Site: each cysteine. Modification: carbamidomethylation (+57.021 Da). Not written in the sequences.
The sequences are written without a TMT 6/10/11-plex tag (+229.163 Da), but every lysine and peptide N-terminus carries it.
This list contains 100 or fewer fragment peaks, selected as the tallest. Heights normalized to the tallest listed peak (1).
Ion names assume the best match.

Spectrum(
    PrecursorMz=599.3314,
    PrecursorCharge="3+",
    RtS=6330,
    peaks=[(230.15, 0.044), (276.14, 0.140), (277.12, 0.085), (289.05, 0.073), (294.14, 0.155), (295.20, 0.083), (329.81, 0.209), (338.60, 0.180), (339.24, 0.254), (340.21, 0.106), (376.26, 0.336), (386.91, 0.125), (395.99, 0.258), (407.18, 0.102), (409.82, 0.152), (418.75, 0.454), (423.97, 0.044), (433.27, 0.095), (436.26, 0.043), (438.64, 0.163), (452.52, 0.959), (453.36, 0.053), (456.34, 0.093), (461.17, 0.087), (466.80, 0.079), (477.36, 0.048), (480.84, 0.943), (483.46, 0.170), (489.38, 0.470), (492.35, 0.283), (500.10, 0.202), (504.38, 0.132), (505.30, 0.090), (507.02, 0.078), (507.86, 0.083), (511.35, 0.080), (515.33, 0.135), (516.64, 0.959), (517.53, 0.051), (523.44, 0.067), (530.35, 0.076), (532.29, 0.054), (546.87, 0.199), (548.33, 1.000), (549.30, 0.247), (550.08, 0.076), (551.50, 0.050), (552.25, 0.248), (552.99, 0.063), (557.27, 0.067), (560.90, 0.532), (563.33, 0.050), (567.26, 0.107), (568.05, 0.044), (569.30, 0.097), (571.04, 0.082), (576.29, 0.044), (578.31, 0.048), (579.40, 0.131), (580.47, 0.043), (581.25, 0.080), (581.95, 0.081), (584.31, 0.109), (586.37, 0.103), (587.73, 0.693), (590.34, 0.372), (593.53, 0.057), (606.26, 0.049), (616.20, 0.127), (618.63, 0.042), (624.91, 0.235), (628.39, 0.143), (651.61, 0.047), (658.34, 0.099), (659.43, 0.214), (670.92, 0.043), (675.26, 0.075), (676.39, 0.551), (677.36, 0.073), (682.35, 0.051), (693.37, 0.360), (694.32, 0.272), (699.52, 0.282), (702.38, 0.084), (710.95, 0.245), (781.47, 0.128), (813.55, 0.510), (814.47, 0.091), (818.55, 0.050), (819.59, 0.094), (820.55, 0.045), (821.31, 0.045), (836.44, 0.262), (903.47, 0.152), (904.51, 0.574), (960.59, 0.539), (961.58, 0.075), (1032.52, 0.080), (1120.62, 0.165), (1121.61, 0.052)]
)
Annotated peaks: y1 at 376.26, y2 at 433.27, y3 at 548.33, y4 at 676.39, y5 at 836.44, y5(2+) at 418.75, y6(2+) at 492.35, y10(2+) at 670.92, b2 at 456.34, b3 at 557.27, b4 at 628.39, b5 at 699.52, b6 at 813.55, b6(2+) at 407.18, b7 at 960.59, b7(2+) at 480.84, b8 at 1120.62, b8(2+) at 560.90, b9(2+) at 624.91, b11(2+) at 710.95, y3-H2O at 530.35, y4-H2O at 658.34, y4 isotope at 677.36, b6 isotope at 814.47, b7 isotope at 961.58, b8 isotope at 1121.61
ID: LITAANFCQN[+0.9840]GK (prob. 98%)
Mods: deamidation on N10; Elemental formula: C73[13C]8H132N18[15N]2O23S; Theoretical neutral mass: 1794.9704 Da; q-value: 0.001; Protein match: WD repeat-containing protein 44 (WDR44, Q5JSH3); Neutral mass: 1794.972 Da; Residues whose order the peaks leave open: L1-I2

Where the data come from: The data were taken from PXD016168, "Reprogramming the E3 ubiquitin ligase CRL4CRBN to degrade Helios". The biological material was derived from Homo sapiens. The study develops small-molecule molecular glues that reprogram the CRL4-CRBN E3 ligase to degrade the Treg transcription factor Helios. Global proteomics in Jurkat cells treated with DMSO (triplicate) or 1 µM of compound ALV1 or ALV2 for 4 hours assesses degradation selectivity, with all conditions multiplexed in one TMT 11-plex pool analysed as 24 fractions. The protease here was trypsin. Peptides were fragmented with CID and the spectra were recorded on Orbitrap Fusion Lumos. Expect fragment mass errors of up to 0.5 m/z.